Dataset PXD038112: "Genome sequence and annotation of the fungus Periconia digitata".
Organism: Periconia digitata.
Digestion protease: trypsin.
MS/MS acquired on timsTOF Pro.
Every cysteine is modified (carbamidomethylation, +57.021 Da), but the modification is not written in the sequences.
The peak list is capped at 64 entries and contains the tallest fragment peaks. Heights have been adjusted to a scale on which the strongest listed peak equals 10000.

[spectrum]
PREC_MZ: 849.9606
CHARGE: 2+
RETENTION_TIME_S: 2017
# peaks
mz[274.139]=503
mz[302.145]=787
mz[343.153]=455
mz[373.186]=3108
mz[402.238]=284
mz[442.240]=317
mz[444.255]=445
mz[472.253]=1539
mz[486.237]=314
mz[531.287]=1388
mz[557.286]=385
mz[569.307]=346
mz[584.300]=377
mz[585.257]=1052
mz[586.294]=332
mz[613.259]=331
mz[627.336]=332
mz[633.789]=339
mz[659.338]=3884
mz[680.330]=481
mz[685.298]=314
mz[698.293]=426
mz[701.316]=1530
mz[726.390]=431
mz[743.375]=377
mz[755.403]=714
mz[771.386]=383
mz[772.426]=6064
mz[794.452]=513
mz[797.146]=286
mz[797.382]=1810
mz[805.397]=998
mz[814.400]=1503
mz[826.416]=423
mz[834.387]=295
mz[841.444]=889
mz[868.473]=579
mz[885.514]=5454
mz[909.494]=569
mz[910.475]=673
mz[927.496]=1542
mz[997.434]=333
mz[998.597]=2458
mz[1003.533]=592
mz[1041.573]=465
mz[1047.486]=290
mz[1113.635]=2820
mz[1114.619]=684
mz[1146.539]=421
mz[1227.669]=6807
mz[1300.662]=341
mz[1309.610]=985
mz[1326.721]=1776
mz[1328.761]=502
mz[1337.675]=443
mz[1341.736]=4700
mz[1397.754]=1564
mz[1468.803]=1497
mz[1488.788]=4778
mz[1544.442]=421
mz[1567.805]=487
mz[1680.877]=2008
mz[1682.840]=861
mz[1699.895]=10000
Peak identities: y3 +NLR (402.238) | y4 +E (531.287) | y5 +Q (659.338) | y6 +I (772.426) | y7 +I (885.514) | y8 +I (998.597) | y9 +D (1113.635) | y10 +N (1227.669) | y11 +V (1326.721) | y12 +A (1397.754) | y13 +A (1468.803) | b3 +VMA (302.145) | b4 +A (373.186) | b5 +V (472.253) | b6 +N (586.294) | b7 +D (701.316) | b8 +I (814.400) | b9 +I (927.496) | y6-NH3 (755.403) | y7-NH3 (868.473) | y13-NH3 2+ (726.390) | b8-NH3 (797.382) | b9-H2O (909.494) | b9-NH3 (910.475) | a5 (444.255) | precursor-NH3 2+ (841.444)
Best hit: VMAAVNDIIIQENLR
Estimated confidence: confident
PTMs: none
Error: -4.0 ppm
Cleavages seen: 11 of 14
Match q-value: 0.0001
Protein match: G protein alpha subunit AGA1 (PDIGIT_LOCUS14139, A0A9W4URE7)
Organism: Periconia digitata
Measured neutral mass: 1697.907 Da
Cleavage: one end was not made by the enzyme